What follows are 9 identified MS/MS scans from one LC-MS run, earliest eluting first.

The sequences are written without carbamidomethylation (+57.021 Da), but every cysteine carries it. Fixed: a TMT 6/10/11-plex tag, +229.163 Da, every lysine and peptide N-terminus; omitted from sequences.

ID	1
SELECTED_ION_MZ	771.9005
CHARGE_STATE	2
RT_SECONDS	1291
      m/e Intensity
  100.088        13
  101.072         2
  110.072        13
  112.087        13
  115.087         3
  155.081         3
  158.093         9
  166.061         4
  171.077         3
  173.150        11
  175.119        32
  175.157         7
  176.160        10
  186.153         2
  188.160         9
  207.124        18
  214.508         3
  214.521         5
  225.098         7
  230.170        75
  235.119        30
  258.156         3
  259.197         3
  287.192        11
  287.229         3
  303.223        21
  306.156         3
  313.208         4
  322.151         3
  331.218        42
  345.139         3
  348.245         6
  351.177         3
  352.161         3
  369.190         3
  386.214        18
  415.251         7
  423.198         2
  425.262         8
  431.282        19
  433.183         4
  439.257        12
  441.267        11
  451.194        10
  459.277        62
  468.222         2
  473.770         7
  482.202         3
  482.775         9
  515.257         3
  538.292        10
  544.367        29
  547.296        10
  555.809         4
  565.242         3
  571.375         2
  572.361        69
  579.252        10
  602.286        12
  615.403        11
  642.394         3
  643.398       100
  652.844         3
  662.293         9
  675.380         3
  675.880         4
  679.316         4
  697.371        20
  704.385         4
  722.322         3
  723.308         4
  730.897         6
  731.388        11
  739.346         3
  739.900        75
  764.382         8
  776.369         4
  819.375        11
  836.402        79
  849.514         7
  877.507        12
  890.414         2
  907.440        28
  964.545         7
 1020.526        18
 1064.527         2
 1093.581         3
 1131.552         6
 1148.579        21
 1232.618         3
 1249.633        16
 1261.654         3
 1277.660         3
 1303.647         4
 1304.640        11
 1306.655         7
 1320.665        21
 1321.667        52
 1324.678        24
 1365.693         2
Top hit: TQLAPHSEQM(+15.99)R
P(correct): 0.99
Precursor error: +2.7 ppm
Backbone bonds with an ion: 9 of 10
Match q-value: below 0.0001
Observed mass: 1541.786 Da
Order not shown by the fragments: P5-H6
Explained peaks: 175.119 (y1) | 322.151 (y2) | 579.252 (y4) | 331.218 (b1) | 459.277 (b2) | 572.361 (b3) | 643.398 (b4) | 877.507 (b6) | 439.257 (b6 2+) | 964.545 (b7) | 482.775 (b7 2+) | 1093.581 (b8) | 547.296 (b8 2+) | 158.093 (y1-NH3) | 258.156 (y2-CH4SO) | 386.214 (y3-CH4SO) | 433.183 (y3-NH3) | 515.257 (y4-CH4SO) | 602.286 (y5-CH4SO) | 739.346 (y6-CH4SO) | 836.402 (y7-CH4SO) | 907.440 (y8-CH4SO) | 1020.526 (y9-CH4SO) | 1148.579 (y10-CH4SO) | 441.267 (b2-H2O) | 473.770 (b7-H2O 2+) | 538.292 (b8-H2O 2+) | 303.223 (a1) | 431.282 (a2) | 544.367 (a3) | 615.403 (a4) | 849.514 (a6) | 739.900 (precursor-CH4SO 2+) | 306.156 (int APH) | 345.139 (int SEQ) | 451.194 (int PHSE) | 482.202 (int HSEQ) | 101.072 (imm. Q) | 110.072 (imm. H) | 112.087 (imm. R-NH3) | 230.170 (tag ion)

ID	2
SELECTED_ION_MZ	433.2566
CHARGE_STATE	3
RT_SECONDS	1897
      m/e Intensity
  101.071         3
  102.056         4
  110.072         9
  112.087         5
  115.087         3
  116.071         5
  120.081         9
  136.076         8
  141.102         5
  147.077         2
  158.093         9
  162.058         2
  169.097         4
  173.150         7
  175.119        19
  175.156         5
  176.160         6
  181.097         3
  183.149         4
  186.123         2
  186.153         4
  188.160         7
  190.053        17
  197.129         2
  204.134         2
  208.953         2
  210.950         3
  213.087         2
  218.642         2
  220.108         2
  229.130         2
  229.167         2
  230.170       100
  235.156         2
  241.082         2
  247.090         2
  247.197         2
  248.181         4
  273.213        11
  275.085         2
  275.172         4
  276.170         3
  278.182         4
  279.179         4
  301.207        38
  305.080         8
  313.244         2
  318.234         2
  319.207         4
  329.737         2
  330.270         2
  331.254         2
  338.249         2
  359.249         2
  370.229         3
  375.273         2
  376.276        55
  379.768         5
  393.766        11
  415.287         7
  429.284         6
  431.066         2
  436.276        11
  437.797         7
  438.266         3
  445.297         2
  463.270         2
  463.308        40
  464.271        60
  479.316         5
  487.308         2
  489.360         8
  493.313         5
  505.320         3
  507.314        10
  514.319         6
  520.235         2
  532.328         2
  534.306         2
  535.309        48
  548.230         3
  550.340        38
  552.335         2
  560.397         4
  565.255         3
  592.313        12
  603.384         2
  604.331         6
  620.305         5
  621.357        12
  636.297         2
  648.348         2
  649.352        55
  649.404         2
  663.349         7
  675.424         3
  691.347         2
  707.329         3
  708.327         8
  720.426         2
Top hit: AYANVSSK
P(correct): 0.99
Precursor error: +2.8 ppm
Backbone bonds with an ion: 7 of 7
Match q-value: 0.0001
Observed mass: 1296.748 Da
Order not shown by the fragments: none
Explained peaks: 376.276 (y1) | 463.308 (y2) | 550.340 (y3) | 649.404 (y4) | 301.207 (b1) | 464.271 (b2) | 535.309 (b3) | 649.352 (b4) | 359.249 (y1-NH3) | 445.297 (y2-H2O) | 532.328 (y3-H2O) | 273.213 (a1) | 436.276 (a2) | 507.314 (a3) | 621.357 (a4) | 136.076 (imm. Y) | 230.170 (tag ion)

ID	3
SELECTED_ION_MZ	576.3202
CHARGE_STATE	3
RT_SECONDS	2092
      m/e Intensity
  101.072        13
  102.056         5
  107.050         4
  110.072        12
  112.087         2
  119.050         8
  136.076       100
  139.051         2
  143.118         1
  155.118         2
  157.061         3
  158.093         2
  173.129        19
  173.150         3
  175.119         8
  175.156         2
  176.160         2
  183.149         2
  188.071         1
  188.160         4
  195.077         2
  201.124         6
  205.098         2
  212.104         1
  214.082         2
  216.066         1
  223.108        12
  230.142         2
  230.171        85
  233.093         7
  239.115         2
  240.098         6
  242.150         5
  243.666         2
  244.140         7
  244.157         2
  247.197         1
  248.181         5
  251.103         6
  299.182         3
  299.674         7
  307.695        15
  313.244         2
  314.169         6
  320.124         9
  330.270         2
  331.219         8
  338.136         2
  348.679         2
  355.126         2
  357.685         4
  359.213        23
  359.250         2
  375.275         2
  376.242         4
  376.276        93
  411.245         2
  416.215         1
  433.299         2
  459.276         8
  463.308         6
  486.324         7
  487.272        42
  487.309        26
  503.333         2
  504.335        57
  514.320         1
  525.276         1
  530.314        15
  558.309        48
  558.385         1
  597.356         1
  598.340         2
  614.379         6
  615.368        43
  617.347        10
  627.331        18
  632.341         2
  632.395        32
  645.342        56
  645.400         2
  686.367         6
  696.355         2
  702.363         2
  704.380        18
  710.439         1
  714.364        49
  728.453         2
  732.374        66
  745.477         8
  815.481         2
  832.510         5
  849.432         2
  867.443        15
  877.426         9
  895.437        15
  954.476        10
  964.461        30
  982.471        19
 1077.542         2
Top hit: EQASSYSLQQK
P(correct): 0.99
Precursor error: +4.9 ppm
Backbone bonds with an ion: 10 of 10
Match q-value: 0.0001
Observed mass: 1725.939 Da
Order not shown by the fragments: none
Explained peaks: 376.276 (y1) | 504.335 (y2) | 632.395 (y3) | 745.477 (y4) | 832.510 (y5) | 359.213 (b1) | 487.272 (b2) | 558.309 (b3) | 645.342 (b4) | 732.374 (b5) | 895.437 (b6) | 982.471 (b7) | 359.250 (y1-NH3) | 486.324 (y2-H2O) | 487.309 (y2-NH3) | 244.157 (y2-NH3 2+) | 614.379 (y3-H2O) | 615.368 (y3-NH3) | 728.453 (y4-NH3) | 815.481 (y5-NH3) | 627.331 (b4-H2O) | 714.364 (b5-H2O) | 877.426 (b6-H2O) | 964.461 (b7-H2O) | 1077.542 (b8-H2O) | 331.219 (a1) | 459.276 (a2) | 530.314 (a3) | 617.347 (a4) | 704.380 (a5) | 867.443 (a6) | 954.476 (a7) | 173.129 (int SL-CO) | 201.124 (int SL) | 223.108 (int SY-CO) | 233.093 (int SY-H2O) | 242.150 (int LQ) | 251.103 (int SY) | 320.124 (int SSY-H2O) | 338.136 (int SSY) | 101.072 (imm. Q) | 102.056 (imm. E) | 136.076 (imm. Y) | 230.171 (tag ion)

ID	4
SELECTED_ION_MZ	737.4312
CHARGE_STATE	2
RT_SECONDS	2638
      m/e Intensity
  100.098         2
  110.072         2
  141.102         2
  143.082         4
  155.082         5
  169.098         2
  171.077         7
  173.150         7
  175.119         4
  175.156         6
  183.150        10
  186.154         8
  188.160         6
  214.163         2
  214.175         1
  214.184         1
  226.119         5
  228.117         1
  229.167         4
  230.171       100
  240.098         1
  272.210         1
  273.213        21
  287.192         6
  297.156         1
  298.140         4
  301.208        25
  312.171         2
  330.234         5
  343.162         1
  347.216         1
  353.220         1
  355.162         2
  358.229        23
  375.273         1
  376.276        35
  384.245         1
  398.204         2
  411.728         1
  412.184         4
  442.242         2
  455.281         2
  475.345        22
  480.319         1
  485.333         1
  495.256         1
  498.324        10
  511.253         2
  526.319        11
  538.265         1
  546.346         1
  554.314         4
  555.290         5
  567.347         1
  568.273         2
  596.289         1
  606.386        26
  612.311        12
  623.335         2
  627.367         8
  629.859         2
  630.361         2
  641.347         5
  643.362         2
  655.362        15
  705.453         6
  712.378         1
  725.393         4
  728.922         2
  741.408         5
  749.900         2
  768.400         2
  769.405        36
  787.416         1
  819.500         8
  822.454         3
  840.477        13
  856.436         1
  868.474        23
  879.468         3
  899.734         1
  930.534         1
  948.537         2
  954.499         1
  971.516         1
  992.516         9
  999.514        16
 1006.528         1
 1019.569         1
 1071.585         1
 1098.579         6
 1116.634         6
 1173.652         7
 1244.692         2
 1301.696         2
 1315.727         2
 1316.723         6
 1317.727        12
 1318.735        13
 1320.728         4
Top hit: AGPAENVMVK
P(correct): 0.99
Precursor error: +3.5 ppm
Backbone bonds with an ion: 9 of 9
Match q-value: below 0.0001
Observed mass: 1472.848 Da
Order not shown by the fragments: none
Explained peaks: 376.276 (y1) | 475.345 (y2) | 606.386 (y3) | 705.453 (y4) | 819.500 (y5) | 948.537 (y6) | 1019.569 (y7) | 1116.634 (y8) | 1173.652 (y9) | 301.208 (b1) | 358.229 (b2) | 455.281 (b3) | 526.319 (b4) | 655.362 (b5) | 769.405 (b6) | 868.474 (b7) | 999.514 (b8) | 1098.579 (b9) | 930.534 (y6-H2O) | 273.213 (a1) | 330.234 (a2) | 498.324 (a4) | 627.367 (a5) | 741.408 (a6) | 840.477 (a7) | 971.516 (a8) | 728.922 (precursor-NH3 2+) | 141.102 (int PA-CO) | 155.082 (int GP) | 169.098 (int PA) | 226.119 (int GPA) | 298.140 (int PAE) | 343.162 (int ENV) | 355.162 (int GPAE) | 412.184 (int PAEN) | 511.253 (int PAENV) | 230.171 (tag ion)

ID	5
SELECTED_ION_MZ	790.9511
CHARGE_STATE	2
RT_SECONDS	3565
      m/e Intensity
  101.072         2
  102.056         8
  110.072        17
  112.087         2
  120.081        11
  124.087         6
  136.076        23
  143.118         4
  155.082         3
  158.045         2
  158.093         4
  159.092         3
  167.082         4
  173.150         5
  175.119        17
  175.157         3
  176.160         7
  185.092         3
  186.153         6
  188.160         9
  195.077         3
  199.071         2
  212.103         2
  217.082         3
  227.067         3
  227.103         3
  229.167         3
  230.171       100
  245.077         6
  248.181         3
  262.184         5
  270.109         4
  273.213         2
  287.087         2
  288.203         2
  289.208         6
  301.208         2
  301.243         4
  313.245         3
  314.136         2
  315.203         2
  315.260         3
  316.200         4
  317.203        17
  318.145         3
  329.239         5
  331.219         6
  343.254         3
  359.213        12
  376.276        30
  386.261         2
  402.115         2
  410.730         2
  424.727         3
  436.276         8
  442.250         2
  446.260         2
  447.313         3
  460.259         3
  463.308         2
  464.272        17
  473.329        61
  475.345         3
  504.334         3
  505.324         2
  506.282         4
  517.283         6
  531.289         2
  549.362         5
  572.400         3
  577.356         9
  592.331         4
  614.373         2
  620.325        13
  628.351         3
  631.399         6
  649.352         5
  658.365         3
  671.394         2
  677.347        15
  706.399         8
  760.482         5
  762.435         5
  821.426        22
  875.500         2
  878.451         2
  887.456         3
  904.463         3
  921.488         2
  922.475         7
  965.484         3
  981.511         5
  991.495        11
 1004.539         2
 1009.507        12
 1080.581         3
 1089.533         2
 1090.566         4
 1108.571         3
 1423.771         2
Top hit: SFLEDTSVPK
P(correct): 0.99
Precursor error: +0.8 ppm
Backbone bonds with an ion: 9 of 9
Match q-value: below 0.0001
Observed mass: 1579.888 Da
Order not shown by the fragments: none
Explained peaks: 376.276 (y1) | 473.329 (y2) | 572.400 (y3) | 760.482 (y5) | 875.500 (y6) | 1004.539 (y7) | 317.203 (b1) | 464.272 (b2) | 577.356 (b3) | 706.399 (b4) | 821.426 (b5) | 922.475 (b6) | 1009.507 (b7) | 1108.571 (b8) | 446.260 (b2-H2O) | 904.463 (b6-H2O) | 991.495 (b7-H2O) | 1090.566 (b8-H2O) | 289.208 (a1) | 436.276 (a2) | 549.362 (a3) | 981.511 (a7) | 1080.581 (a8) | 102.056 (imm. E) | 120.081 (imm. F) | 230.171 (tag ion)

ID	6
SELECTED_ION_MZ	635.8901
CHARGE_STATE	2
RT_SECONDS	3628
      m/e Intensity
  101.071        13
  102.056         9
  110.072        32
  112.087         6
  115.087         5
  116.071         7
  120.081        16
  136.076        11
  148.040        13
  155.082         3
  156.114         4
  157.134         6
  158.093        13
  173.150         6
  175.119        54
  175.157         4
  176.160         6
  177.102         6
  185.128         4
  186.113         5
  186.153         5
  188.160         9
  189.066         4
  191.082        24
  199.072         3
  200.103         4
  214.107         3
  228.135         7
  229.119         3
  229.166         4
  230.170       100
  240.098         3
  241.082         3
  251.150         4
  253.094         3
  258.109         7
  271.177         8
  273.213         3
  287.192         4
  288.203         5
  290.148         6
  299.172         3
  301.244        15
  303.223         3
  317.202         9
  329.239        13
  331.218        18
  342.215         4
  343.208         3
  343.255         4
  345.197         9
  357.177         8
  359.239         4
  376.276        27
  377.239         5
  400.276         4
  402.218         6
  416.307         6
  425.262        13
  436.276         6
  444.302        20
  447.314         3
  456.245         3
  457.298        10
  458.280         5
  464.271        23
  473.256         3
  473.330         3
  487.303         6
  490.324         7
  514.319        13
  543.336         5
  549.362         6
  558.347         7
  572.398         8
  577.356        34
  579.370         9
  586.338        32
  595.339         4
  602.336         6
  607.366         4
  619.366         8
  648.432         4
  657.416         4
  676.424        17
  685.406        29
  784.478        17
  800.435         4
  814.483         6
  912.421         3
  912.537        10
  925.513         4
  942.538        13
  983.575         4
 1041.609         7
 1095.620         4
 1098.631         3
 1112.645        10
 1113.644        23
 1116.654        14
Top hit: VQEVVQALR
P(correct): 0.99
Precursor error: +3.8 ppm
Backbone bonds with an ion: 8 of 8
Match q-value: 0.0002
Observed mass: 1269.766 Da
Order not shown by the fragments: none
Explained peaks: 175.119 (y1) | 288.203 (y2) | 359.239 (y3) | 487.303 (y4) | 814.483 (y7) | 942.538 (y8) | 329.239 (b1) | 457.298 (b2) | 586.338 (b3) | 685.406 (b4) | 784.478 (b5) | 912.537 (b6) | 983.575 (b7) | 158.093 (y1-NH3) | 271.177 (y2-NH3) | 342.215 (y3-NH3) | 925.513 (y8-NH3) | 301.244 (a1) | 558.347 (a3) | 657.416 (a4) | 299.172 (int VQA) | 357.177 (int QEV) | 456.245 (int QEVV) | 101.071 (imm. Q) | 102.056 (imm. E) | 112.087 (imm. R-NH3) | 230.170 (tag ion)

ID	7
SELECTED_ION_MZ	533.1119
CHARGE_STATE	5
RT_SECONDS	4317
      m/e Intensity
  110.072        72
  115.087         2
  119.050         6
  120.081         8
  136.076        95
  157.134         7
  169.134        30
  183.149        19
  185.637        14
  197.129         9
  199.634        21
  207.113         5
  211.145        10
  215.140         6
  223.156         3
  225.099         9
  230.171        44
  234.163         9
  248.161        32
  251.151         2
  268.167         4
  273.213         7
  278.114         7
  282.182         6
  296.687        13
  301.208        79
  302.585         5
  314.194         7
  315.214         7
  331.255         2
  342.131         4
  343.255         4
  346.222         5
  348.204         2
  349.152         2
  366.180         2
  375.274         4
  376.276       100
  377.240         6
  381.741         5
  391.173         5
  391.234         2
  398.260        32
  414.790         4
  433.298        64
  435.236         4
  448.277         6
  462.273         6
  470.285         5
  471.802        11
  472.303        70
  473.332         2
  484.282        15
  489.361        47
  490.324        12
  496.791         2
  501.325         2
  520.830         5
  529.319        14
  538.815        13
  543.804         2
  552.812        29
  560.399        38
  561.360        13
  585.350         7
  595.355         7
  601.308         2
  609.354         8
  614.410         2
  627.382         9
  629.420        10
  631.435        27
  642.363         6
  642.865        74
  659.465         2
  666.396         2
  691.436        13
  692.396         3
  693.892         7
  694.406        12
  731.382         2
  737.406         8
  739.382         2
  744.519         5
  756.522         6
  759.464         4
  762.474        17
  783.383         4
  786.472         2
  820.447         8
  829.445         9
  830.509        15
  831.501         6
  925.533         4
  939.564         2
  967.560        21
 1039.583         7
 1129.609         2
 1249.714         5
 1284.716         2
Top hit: APPPVAYNPIHSPSYPLAAIK
P(correct): 0.99
Precursor error: +5.1 ppm
Backbone bonds with an ion: 15 of 20
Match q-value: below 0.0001
Observed mass: 2660.523 Da
Order not shown by the fragments: P3-V5, P9-I10, P13-S14, Y15-P16
Explained peaks: 376.276 (y1) | 489.361 (y2) | 560.399 (y3) | 631.435 (y4) | 744.519 (y5) | 301.208 (b1) | 398.260 (b2) | 691.436 (b5) | 762.474 (b6) | 925.533 (b7) | 1039.583 (b8) | 1249.714 (b10) | 693.892 (b11 2+) | 737.406 (b12 2+) | 829.445 (b14 2+) | 614.410 (y4-NH3) | 820.447 (b14-H2O 2+) | 273.213 (a1) | 169.134 (int PV-CO) | 183.149 (int PI-CO) | 197.129 (int PV) | 211.145 (int PI) | 223.156 (int IH-CO) | 225.099 (int HS) | 251.151 (int IH) | 268.167 (int PVA) | 278.114 (int YN) | 282.182 (int PLA) | 348.204 (int PIH) | 349.152 (int AYN) | 391.234 (int PPPV) | 435.236 (int PIHS) | 462.273 (int PPPVA) | 110.072 (imm. H) | 136.076 (imm. Y) | 230.171 (tag ion)
Probably co-isolated: FALPTAHHILGLPVGK (4+, m/z 533.08): 433.298 (y2) | 448.277 (b2) | 561.360 (b3) | 629.420 (y4) | 759.464 (b5) | 967.560 (b7)

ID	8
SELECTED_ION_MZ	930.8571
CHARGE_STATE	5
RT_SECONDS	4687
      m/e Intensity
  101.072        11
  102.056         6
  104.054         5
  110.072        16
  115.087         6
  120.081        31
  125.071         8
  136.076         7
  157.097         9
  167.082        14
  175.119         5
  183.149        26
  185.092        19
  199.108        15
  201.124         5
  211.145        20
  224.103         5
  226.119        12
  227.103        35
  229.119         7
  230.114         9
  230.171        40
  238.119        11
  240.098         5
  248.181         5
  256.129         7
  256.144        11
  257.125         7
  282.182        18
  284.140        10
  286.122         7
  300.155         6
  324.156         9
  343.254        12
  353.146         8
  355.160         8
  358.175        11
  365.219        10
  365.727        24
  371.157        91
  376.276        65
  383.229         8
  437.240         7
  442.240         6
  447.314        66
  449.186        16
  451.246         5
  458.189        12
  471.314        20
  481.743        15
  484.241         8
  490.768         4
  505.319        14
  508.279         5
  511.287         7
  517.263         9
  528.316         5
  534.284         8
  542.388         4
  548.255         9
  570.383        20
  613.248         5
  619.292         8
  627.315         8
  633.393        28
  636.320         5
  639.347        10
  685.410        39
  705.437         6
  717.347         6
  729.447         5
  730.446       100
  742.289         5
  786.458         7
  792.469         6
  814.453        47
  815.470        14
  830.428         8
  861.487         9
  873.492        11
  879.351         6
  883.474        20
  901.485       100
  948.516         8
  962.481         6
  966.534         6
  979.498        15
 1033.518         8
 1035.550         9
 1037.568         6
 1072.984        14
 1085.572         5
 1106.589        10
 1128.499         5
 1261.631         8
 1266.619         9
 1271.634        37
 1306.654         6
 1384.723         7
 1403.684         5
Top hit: IQVDESPSADLLGSPEPLATQQPQEEEEHCASSMPWAK
P(correct): 0.99
Precursor error: +4.0 ppm
Backbone bonds with an ion: 20 of 37
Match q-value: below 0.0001
Observed mass: 4649.249 Da
Order not shown by the fragments: P7-S8, A9-D10, L12-Q22, P23-E28
Explained peaks: 376.276 (y1) | 447.314 (y2) | 633.393 (y3) | 730.446 (y4) | 365.727 (y4 2+) | 861.487 (y5) | 948.516 (y6) | 1035.550 (y7) | 1106.589 (y8) | 1266.619 (y9) | 1403.684 (y10) | 1072.984 (y16 2+) | 343.254 (b1) | 471.314 (b2) | 570.383 (b3) | 685.410 (b4) | 814.453 (b5) | 901.485 (b6) | 1085.572 (b8) | 1271.634 (b10) | 1384.723 (b11) | 1128.499 (y17-NH3 2+) | 883.474 (b6-H2O) | 542.388 (a3) | 786.458 (a5) | 873.492 (a6) | 157.097 (int SP-CO) | 167.082 (int SP-H2O) | 183.149 (int PL-CO) | 185.092 (int SP) | 199.108 (int PE-CO) | 201.124 (int DL-CO) | 211.145 (int PL) | 226.119 (int QP) | 227.103 (int PE) | 229.119 (int DL) | 230.114 (int TQ) | 238.119 (int PSA-H2O) | 256.129 (int PSA) | 256.144 (int PW-CO) | 257.125 (int QQ) | 282.182 (int PLA) | 284.140 (int PW) | 300.155 (int ADL) | 324.156 (int PEP) | 355.160 (int PQE) | 358.175 (int TQQ) | 371.157 (int PSAD) | 383.229 (int PLAT) | 437.240 (int PEPL) | 484.241 (int PSADL) | 508.279 (int PEPLA) | 511.287 (int PLATQ) | 613.248 (int PQEEE) | 639.347 (int PLATQQ) | 742.289 (int PQEEEE) | 101.072 (imm. Q) | 102.056 (imm. E) | 104.054 (imm. M) | 110.072 (imm. H) | 230.171 (tag ion)
Probably co-isolated: EVNENFAIDLIAQQPVNEVEHR (3+, m/z 931.82): 175.119 (y1) | 962.481 (b6) | 979.498 (y8) | 1033.518 (b7) | 1261.631 (b9) | 1306.654 (y11)

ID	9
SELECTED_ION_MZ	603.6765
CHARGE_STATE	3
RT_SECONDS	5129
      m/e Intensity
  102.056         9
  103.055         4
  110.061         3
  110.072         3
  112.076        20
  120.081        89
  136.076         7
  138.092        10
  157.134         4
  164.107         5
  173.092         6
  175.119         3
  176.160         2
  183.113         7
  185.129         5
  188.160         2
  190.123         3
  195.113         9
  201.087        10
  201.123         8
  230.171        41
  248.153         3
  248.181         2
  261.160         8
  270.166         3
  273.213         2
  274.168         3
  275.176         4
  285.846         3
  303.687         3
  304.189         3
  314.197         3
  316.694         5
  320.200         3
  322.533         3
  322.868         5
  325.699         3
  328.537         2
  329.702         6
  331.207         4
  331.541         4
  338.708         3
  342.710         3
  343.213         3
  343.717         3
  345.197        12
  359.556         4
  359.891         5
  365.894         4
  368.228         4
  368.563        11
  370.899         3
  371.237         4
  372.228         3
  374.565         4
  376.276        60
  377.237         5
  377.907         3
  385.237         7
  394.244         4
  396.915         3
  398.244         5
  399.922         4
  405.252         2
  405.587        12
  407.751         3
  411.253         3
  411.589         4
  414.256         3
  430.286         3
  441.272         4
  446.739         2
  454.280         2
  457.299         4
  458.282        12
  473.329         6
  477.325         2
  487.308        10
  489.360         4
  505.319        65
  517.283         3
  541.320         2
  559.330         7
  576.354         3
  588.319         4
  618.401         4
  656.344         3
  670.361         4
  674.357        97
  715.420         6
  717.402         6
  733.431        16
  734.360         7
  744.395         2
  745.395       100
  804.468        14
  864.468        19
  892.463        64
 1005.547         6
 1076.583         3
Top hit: DLTDAFLAEVEK
P(correct): 0.99
Precursor error: +5.7 ppm
Backbone bonds with an ion: 10 of 11
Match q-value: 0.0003
Observed mass: 1808.008 Da
Order not shown by the fragments: E9-V10
Explained peaks: 376.276 (y1) | 505.319 (y2) | 733.431 (y4) | 804.468 (y5) | 345.197 (b1) | 458.282 (b2) | 559.330 (b3) | 674.357 (b4) | 745.395 (b5) | 892.463 (b6) | 1005.547 (b7) | 1076.583 (b8) | 487.308 (y2-H2O) | 715.420 (y4-H2O) | 541.320 (b3-H2O) | 656.344 (b4-H2O) | 430.286 (a2) | 717.402 (a5) | 864.468 (a6) | 157.134 (int LA-CO) | 173.092 (int AE-CO) | 185.129 (int LA) | 201.087 (int AE) | 261.160 (int FL) | 102.056 (imm. E) | 120.081 (imm. F) | 230.171 (tag ion)

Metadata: The sample was obtained from Mus musculus. Gastrocnemius or tibialis anterior lysed in SDC, trypsin digested, TMT 10-plex labeled, high-pH fractionated into 12 fractions; nanoLC (EASY-nLC 1000, C18, 90 min gradient) on Q Exactive HF, HCD. Experimental condition: material: skeletal muscle. Proteins were subjected to digestion with trypsin. The mass spectrometer used for acquisition was Q Exactive HF.